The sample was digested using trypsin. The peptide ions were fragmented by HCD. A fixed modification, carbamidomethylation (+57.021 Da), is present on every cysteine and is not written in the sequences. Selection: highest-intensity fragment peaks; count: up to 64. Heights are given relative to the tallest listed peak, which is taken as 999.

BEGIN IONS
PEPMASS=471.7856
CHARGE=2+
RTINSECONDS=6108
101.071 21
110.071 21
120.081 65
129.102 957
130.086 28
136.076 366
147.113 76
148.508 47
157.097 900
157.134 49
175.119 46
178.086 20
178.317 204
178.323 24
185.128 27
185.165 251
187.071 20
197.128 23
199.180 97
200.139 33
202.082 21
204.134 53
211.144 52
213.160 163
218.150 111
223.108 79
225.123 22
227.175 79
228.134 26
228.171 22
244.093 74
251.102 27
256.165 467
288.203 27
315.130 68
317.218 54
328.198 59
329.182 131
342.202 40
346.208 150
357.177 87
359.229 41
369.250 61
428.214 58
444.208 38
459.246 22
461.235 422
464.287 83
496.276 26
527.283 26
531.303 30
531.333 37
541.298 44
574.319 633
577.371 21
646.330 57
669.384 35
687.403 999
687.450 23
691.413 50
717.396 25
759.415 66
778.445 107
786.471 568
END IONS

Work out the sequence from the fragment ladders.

Since the precursor at m/z 471.7856 has charge 2+, its neutral mass is 941.557 Da.

y ladder as read from the C-terminus, with water plus a proton (19.018) as the base:
y1 147.113: +128.095 = K
y2 218.150: +71.037 = A
y3 346.208: +128.058 = Q
y4 461.235: +115.027 = D
y5 574.319: +113.084 = L/I
y6 687.403: +113.084 = L/I
y7 786.471: +99.068 = V
End of the y ladder to MH+: 156.09 = tentatively R, or G + V, order unknown

Take a proton (1.007) as the start and read the b series from the N-terminus:
b ion 157.097: +156.090 = tentatively R, or G + V, order unknown
b ion 256.165: +99.068 = V
b ion 369.250: +113.085 = L/I

Reading, N- to C-terminus: [156.090 Da]VLLDQAK (unresolved stretches are given as masses). Each L may be isoleucine.

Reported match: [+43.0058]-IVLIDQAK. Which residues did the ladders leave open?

156.090 Da is [+43.0058]-I, whose residues add up to 156.090.
Total: 941.555 Da calculated, 941.557 Da from the precursor.

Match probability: 0.85
Fragment annotation:
687.403 → y6
129.102 → a1
157.097 → b1
574.319 → y5
786.471 → y7
256.165 → b2
461.235 → y4
185.165 → internal-VL-CO
213.160 → internal-VL
346.208 → y3
329.182 → y3-NH3
218.150 → y2
778.445 → b7-H2O
199.180 → internal-LI-CO
357.177 → internal-IDQ
227.175 → internal-LI
147.113 → y1
244.093 → internal-DQ
315.130 → internal-DQA
369.250 → b3
328.198 → y3-H2O
428.214 → internal-IDQA
342.202 → internal-LID
444.208 → y4-NH3
200.139 → y2-H2O
130.086 → y1-NH3
228.171 → a2
101.071 → imm(Q)